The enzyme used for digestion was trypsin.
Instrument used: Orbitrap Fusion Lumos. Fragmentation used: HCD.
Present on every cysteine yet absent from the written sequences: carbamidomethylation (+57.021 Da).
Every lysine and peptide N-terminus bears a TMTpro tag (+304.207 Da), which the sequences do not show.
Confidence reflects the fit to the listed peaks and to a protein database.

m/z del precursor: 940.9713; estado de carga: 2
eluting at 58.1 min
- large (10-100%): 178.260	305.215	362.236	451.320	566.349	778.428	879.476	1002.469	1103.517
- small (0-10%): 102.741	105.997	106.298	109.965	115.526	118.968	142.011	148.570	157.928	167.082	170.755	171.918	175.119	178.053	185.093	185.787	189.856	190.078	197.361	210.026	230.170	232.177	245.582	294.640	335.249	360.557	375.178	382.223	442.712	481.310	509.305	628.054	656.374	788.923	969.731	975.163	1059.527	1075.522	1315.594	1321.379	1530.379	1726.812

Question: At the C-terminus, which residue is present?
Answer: Lysine, symbol K.

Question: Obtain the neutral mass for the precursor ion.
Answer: The neutral mass is 1879.928 Da, from (m/z − 1.00728) × 2.

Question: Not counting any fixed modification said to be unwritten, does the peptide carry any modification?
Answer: None to report.

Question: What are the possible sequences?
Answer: GFFGCETPDDK 99%

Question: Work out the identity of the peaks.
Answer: {"451.32": "y1", "566.35": "y2", "778.43": "y4", "879.48": "y5", "362.24": "b1", "509.31": "b2", "656.37": "b3", "1002.47": "b6", "1103.52": "b7", "1315.59": "b9", "481.31": "a2", "1075.52": "a7", "305.22": "cleaved tag"}

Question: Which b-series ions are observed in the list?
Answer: b1, b2, b3, b6, b7 and b9.

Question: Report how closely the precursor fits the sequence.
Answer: Calculated m/z: 940.9708; error: +0.5 ppm.